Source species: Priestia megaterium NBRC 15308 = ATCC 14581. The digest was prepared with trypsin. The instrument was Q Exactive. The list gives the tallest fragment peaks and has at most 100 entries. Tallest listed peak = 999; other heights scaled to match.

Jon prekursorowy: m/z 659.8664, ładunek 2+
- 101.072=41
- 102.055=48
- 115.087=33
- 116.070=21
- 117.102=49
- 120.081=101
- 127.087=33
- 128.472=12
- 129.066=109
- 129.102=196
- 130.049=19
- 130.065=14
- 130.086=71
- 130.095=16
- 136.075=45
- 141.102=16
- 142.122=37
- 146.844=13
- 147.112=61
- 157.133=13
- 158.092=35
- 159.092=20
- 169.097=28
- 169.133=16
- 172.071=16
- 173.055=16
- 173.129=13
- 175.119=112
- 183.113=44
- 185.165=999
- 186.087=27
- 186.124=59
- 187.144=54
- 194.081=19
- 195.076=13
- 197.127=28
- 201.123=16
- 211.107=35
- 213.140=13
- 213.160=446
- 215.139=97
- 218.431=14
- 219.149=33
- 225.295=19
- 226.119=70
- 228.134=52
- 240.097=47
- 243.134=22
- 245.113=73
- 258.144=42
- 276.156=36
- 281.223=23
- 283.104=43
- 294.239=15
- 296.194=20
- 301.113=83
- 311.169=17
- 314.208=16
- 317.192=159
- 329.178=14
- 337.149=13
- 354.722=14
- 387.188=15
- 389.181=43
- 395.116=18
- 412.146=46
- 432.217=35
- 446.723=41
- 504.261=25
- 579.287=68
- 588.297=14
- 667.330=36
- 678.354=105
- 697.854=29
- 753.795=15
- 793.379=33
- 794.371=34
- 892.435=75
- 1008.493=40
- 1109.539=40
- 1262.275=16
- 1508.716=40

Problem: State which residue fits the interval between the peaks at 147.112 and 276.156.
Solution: Observed difference: 129.044. Matching residue: glutamate (E). Residue mass: 129.043.

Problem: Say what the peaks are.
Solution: {"147.112": "y1 +K", "276.156": "y2 +E", "504.261": "y4 +VE", "667.330": "y5 +Y", "892.435": "y7 +PQ", "446.723": "y7(2+)", "213.160": "b2 +IV", "129.102": "y1-H2O", "130.086": "y1-NH3", "258.144": "y2-H2O", "387.188": "y3-H2O", "185.165": "a2", "187.144": "int. IT-CO", "197.127": "int. IT-H2O", "215.139": "int. IT", "226.119": "int. PQ", "296.194": "int. VIT-H2O", "314.208": "int. VIT", "389.181": "int. PQY", "101.072": "imm Q", "102.055": "imm E", "136.075": "imm Y"}

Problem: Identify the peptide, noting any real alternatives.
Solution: IVITPQYVEEK [0.98]